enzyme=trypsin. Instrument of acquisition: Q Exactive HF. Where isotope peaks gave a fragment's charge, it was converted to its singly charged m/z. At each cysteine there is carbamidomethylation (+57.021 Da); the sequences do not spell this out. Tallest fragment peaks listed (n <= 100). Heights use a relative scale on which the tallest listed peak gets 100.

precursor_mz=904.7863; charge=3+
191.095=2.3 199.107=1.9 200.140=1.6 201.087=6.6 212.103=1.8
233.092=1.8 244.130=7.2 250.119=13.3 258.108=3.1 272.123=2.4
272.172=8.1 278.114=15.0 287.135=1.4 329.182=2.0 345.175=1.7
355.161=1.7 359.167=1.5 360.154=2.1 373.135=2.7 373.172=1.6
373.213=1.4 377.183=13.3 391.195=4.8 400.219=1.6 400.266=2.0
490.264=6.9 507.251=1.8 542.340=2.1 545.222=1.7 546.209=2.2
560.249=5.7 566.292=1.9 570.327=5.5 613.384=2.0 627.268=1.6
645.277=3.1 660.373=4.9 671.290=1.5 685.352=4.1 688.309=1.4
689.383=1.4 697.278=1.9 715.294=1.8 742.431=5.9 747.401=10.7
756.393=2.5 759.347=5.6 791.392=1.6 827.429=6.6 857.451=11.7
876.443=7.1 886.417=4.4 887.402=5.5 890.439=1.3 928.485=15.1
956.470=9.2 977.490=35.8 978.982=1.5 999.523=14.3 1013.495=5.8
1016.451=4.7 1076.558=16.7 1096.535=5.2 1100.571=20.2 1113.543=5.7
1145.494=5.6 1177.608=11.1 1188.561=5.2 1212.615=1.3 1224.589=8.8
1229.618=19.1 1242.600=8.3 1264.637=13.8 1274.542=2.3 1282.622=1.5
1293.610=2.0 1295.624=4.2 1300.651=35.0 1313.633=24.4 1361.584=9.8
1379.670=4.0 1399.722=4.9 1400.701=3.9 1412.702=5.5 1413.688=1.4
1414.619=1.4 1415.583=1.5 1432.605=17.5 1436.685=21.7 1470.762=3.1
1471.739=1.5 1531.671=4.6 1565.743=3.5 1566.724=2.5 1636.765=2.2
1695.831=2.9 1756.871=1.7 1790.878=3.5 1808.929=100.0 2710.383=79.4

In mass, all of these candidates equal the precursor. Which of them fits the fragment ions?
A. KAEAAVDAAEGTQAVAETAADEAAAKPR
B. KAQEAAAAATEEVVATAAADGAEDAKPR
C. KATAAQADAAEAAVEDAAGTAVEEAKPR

Best fit: A

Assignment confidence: 0.99
Fragment matches: 200.140: b2; 244.130: internal-TAA; 258.108: internal-DAA; 272.123: internal-AEA; 272.172: y2; 287.135: internal-GTQ; 329.182: b3; 373.172: internal-AETA; 400.219: b4; 400.266: y3; 507.251: b11²⁺; 542.340: y5; 570.327: b6; 613.384: y6; 685.352: b7; 742.431: y7; 756.393: b8; 791.392: y16-NH3²⁺; 827.429: b9; 857.451: y8; 928.485: y9; 956.470: b10; 978.982: y20²⁺; 999.523: y10; 1013.495: b11; 1096.535: b12-H2O; 1100.571: y11; 1224.589: b13-H2O; 1229.618: y12; 1242.600: b13; 1295.624: b14-H2O; 1300.651: y13; 1313.633: b14; 1399.722: y14; 1412.702: b15; 1470.762: y15; 1695.831: b18-H2O; 1756.871: y18